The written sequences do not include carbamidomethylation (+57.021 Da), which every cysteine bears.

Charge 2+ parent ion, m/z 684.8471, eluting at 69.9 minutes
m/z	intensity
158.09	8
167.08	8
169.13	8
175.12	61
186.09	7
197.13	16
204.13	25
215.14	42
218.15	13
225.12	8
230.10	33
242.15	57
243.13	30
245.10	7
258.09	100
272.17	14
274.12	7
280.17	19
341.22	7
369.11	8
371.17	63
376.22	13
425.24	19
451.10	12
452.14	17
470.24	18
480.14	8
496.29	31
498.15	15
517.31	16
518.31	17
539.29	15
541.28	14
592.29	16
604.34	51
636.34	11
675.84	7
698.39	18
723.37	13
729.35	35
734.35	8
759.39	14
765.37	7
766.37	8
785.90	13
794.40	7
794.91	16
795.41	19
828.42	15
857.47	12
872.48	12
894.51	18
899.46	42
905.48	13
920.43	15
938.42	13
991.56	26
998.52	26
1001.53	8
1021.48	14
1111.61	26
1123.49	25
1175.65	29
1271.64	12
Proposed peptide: PCLVAVHTDATGK
Estimated probability: 0.99
Modified residues: only the fixed ones | Precursor error: -5.2 ppm | Matched intensity: 36% | Bonds covered: 9 of 12 | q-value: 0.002 | Source protein: Ketol-acid reductoisomerase (NADP(+)) (ilvC, Q5LTP7) | Location: 148-160 | Protein's organism: Ruegeria pomeroyi | Neutral mass: 1367.680 Da | Stretches of unproven order: T8-D9, A10-T11, G12-K13
Fragment ions:
204.13	y2
230.10	a2
258.09	b2
371.17	b3
376.22	y4
470.24	b4
541.28	b5
592.29	y6
675.84	precursor-H2O^2+
729.35	y7
759.39	b7-H2O
828.42	y8
899.46	y9
998.52	y10
1111.61	y11
1271.64	y12

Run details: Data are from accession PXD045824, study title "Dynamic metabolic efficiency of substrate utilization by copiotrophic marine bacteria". The study's record names Alteromonas macleodii and Ruegeria pomeroyi DSS-3. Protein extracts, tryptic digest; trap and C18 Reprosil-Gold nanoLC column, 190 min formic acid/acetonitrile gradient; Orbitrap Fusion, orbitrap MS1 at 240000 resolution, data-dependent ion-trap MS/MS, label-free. Protease: trypsin. The mass spectrometer was Orbitrap Fusion.